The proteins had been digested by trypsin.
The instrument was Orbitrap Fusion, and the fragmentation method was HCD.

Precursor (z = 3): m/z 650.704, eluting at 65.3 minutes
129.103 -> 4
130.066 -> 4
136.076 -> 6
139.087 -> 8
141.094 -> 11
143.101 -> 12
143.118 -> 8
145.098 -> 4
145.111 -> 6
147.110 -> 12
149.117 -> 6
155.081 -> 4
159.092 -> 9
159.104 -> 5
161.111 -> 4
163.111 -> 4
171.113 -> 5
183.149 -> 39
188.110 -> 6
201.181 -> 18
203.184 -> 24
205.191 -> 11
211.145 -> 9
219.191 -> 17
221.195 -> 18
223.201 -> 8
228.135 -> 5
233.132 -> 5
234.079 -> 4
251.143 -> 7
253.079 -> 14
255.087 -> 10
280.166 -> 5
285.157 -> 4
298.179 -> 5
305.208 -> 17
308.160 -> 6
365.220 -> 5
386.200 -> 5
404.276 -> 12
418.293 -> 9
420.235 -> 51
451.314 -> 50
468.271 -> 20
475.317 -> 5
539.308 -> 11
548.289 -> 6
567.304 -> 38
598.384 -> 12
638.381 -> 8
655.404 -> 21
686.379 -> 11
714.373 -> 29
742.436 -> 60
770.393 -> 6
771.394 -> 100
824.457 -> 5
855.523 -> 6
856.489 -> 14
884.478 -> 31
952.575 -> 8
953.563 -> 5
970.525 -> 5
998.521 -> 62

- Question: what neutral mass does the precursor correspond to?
  The neutral mass is 1949.090 Da, from (m/z − 1.00728) × 3.

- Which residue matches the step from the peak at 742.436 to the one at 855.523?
  Observed 113.087, residue mass 113.084, matched to leucine or isoleucine (L/I).

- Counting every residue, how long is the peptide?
  Peptide length = 12 residues.

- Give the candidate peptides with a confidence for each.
  (+304.21)-DFFGINPISGFK(+304.21) (99%)

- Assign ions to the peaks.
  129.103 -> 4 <unknown>
130.066 -> 4 <unknown>
136.076 -> 6 <unknown>
139.087 -> 8 <unknown>
141.094 -> 11 <unknown>
143.101 -> 12 <unknown>
143.118 -> 8 <GI-CO internal>
145.098 -> 4 <unknown>
145.111 -> 6 <unknown>
147.110 -> 12 <unknown>
149.117 -> 6 <unknown>
155.081 -> 4 <unknown>
159.092 -> 9 <unknown>
159.104 -> 5 <unknown>
161.111 -> 4 <unknown>
163.111 -> 4 <unknown>
171.113 -> 5 <GI internal>
183.149 -> 39 <PI-CO internal>
188.110 -> 6 <unknown>
201.181 -> 18 <unknown>
203.184 -> 24 <unknown>
205.191 -> 11 <unknown>
211.145 -> 9 <PI internal>
219.191 -> 17 <unknown>
221.195 -> 18 <unknown>
223.201 -> 8 <unknown>
228.135 -> 5 <IN internal>
233.132 -> 5 <unknown>
234.079 -> 4 <unknown>
251.143 -> 7 <unknown>
253.079 -> 14 <unknown>
255.087 -> 10 <unknown>
280.166 -> 5 <unknown>
285.157 -> 4 <unknown>
298.179 -> 5 <unknown>
305.208 -> 17 <unknown>
308.160 -> 6 <unknown>
365.220 -> 5 <unknown>
386.200 -> 5 <unknown>
404.276 -> 12 <unknown>
418.293 -> 9 <unknown>
420.235 -> 51 <b1>
451.314 -> 50 <y1>
468.271 -> 20 <y6-NH3²⁺>
475.317 -> 5 <unknown>
539.308 -> 11 <a2>
548.289 -> 6 <unknown>
567.304 -> 38 <b2>
598.384 -> 12 <y2>
638.381 -> 8 <y3-NH3>
655.404 -> 21 <y3>
686.379 -> 11 <a3>
714.373 -> 29 <b3>
742.436 -> 60 <y4>
770.393 -> 6 <unknown>
771.394 -> 100 <b4>
824.457 -> 5 <unknown>
855.523 -> 6 <y5>
856.489 -> 14 <unknown>
884.478 -> 31 <b5>
952.575 -> 8 <y6>
953.563 -> 5 <unknown>
970.525 -> 5 <a6>
998.521 -> 62 <b6>

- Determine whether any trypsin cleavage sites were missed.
  No, none.

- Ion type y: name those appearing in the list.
  y1, y2, y3, y4, y5 and y6.

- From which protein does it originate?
  Sarcalumenin (SRL, F1RK48), residues 734 to 745 (other genes whose proteins hold it: 1).

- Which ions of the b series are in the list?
  b1, b2, b3, b4, b5 and b6.